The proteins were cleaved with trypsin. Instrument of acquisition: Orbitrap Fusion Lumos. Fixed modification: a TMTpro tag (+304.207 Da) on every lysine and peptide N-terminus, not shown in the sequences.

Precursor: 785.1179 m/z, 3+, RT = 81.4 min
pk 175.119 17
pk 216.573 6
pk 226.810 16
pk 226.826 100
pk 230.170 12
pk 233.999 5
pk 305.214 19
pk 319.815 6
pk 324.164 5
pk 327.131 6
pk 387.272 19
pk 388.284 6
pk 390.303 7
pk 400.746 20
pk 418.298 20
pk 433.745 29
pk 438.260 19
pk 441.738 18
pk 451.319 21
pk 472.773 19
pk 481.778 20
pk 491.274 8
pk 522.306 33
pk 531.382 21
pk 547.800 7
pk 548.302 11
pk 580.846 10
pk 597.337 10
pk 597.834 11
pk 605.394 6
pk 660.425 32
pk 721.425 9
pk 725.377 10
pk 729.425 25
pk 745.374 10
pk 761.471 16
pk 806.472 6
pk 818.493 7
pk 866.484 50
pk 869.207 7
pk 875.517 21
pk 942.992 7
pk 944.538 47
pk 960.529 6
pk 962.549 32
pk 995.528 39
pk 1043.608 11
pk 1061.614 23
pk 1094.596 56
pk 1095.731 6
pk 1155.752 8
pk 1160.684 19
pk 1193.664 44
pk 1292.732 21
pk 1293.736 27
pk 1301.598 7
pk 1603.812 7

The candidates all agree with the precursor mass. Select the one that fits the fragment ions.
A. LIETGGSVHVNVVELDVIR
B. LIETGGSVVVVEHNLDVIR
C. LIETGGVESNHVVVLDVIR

B, namely LIETGGSVVVVEHNLDVIR.

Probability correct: 99%
Identified fragments:
m/z 175.119: y1
m/z 305.214: cleaved tag
m/z 387.272: y3
m/z 390.303: a1
m/z 418.298: b1
m/z 433.745: y7^2
m/z 531.382: b2
m/z 547.800: y9^2
m/z 597.337: y10^2
m/z 597.834: y10^2+i
m/z 660.425: b3
m/z 729.425: y6
m/z 761.471: b4
m/z 818.493: b5
m/z 866.484: y7
m/z 875.517: b6
m/z 944.538: b7-H2O
m/z 962.549: b7
m/z 995.528: y8
m/z 1043.608: b8-H2O
m/z 1061.614: b8
m/z 1094.596: y9
m/z 1160.684: b9
m/z 1193.664: y10
m/z 1292.732: y11
m/z 1293.736: y11+i